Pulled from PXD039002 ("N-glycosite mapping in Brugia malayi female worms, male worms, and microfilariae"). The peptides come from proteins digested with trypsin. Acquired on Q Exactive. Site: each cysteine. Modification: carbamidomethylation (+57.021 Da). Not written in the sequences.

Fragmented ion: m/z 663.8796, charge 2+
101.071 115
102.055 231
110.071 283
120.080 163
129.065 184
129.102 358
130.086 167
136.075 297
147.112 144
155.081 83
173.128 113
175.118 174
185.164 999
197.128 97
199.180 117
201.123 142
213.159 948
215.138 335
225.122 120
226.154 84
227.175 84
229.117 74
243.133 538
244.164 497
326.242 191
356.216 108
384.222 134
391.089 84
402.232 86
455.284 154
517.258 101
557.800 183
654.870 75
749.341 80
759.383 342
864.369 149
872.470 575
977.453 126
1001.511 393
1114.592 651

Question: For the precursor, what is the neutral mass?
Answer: 1325.745 Da, found by subtracting 1.00728 from the m/z and multiplying the difference by 2.

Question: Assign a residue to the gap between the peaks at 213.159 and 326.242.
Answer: The peaks are 113.083 apart, matching leucine or isoleucine (L/I) with residue mass 113.084.

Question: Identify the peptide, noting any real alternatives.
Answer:
1. LVLEIELDGTPK, probability 99%

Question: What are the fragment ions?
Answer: {"y1": 147.112, "y2": 244.164, "y4": 402.232, "y5": 517.258, "y7": 759.383, "y8": 872.470, "y9": 1001.511, "y10": 1114.592, "y10++": 557.800, "b2": 213.159, "b3": 326.242, "b4": 455.284, "y1-H2O": 129.102, "y1-NH3": 130.086, "y2-H2O": 226.154, "y4-H2O": 384.222, "a2": 185.164, "precursor-H2O++": 654.870, "int. LD-CO": 201.123, "int. LE-CO": 215.138, "int. LE-H2O": 225.122, "int. LD": 229.117, "int. LE": 243.133, "int. LEI": 356.216, "imm(E)": 102.055}

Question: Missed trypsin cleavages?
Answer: Count: 0.

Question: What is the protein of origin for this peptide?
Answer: Immunoglobulin I-set domain containing protein (Bm2092, A0A4E9FFJ6), residues 3874 to 3885; the same sequence is also encoded elsewhere (other genes: 1).

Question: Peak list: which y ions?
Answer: y1, y2, y4, y5, y7, y8, y9 and y10.